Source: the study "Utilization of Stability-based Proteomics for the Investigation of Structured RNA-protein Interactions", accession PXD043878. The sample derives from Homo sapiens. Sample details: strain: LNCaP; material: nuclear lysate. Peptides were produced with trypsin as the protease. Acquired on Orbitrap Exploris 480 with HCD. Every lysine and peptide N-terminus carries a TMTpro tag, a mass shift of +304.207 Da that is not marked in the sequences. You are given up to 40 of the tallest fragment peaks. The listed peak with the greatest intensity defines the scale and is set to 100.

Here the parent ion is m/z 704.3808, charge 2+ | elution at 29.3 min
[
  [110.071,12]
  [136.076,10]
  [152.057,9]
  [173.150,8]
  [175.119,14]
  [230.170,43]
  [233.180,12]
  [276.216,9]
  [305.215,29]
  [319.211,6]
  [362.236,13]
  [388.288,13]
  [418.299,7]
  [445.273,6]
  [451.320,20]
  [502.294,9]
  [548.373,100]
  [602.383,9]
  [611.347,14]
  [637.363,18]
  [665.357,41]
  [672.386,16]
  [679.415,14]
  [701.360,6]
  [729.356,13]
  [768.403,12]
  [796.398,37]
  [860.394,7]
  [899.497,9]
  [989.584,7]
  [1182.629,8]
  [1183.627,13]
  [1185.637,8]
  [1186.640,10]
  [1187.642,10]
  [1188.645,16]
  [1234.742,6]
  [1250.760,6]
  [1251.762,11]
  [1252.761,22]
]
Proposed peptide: GM(+15.99)GYMPK
Certainty: 0.99
Alternative assignments: nothing close
Formula: C50[13C]14H104N10[15N]4O16S2
Calculated mass: 1406.7547 Da
Order not shown by the fragments: G3-Y4
Peaks accounted for:
- 136.076: Y immonium
- 305.215: intact tag
- 362.236: b1
- 445.273: b2-CH4SO
- 451.320: y1
- 502.294: b3-CH4SO
- 548.373: y2
- 665.357: b4-CH4SO
- 672.386: parent-CH4SO^2
- 679.415: y3
- 701.360: a4
- 729.356: b4
- 796.398: b5-CH4SO
- 860.394: b5
- 899.497: y5